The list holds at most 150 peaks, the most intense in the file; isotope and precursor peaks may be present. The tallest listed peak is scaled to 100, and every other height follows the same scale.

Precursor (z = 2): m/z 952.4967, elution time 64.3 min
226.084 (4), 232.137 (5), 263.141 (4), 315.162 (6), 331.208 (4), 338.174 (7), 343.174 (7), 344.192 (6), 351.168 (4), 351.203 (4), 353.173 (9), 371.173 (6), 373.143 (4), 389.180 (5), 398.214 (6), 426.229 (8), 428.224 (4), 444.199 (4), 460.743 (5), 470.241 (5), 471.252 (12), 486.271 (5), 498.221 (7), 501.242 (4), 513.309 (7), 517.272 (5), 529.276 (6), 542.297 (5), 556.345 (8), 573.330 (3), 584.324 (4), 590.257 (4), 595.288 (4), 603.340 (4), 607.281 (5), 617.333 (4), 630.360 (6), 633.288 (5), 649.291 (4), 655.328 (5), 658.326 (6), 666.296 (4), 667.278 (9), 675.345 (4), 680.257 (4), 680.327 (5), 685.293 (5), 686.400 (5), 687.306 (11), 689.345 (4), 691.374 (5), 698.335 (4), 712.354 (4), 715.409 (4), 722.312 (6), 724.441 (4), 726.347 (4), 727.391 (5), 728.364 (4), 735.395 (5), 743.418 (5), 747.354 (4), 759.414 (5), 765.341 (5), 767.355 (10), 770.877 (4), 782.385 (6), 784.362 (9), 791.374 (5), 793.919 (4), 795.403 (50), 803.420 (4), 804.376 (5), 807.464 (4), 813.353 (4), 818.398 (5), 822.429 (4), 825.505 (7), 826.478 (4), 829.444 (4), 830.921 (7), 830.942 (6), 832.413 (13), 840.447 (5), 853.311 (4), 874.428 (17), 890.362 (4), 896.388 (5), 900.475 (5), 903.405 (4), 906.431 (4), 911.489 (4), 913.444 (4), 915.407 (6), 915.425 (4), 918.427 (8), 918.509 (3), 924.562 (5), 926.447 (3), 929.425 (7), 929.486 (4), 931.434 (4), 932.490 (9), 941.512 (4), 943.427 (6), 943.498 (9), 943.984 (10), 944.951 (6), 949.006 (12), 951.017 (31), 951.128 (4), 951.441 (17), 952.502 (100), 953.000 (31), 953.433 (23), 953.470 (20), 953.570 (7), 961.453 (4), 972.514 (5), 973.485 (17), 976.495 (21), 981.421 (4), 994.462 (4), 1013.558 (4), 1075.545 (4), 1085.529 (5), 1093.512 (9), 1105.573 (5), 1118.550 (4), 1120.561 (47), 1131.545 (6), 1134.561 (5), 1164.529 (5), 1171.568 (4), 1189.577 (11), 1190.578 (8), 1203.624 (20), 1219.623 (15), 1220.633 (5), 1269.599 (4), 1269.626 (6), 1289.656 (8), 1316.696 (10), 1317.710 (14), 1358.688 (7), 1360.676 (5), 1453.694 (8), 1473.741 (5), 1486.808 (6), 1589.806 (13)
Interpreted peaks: 952.502 precursor++, 953.000 precursor++ isotope, 1189.577 y11, 943.984 precursor-NH3++, 932.490 y8, 943.498 precursor-H2O++, 1190.578 y11 isotope, 1473.741 y14, 972.514 b10, 1171.568 y11-H2O, 1118.550 y10, 793.919 y15++, 715.409 b7, 822.429 y16++, 428.224 y4, 595.288 y11++, 728.364 y14-H2O++
Possible peptides:
* FIGLNAVADAVEYLHSGK, probable
Molecular formula: C87H134N22O26; Monoisotopic mass: 1902.9840 Da; Intensity explained: 19%; Observed mass: 1902.979 Da
Likely co-fragmented peptide: ENAPC[+57.0215]IVFVDEIDAVGR, charge 2, m/z 952.47; its peaks: 331.208 y3, 517.272 y5, 630.360 y6, 874.428 y8, 931.434 b8, 1120.561 y10, 1589.806 y14

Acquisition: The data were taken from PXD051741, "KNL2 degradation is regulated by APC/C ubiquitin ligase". Species: Arabidopsis thaliana. The sample: extract: IgG bead affinity purification, in-gel tryptic digest. Digest: trypsin. Mass spectrometer: maXis.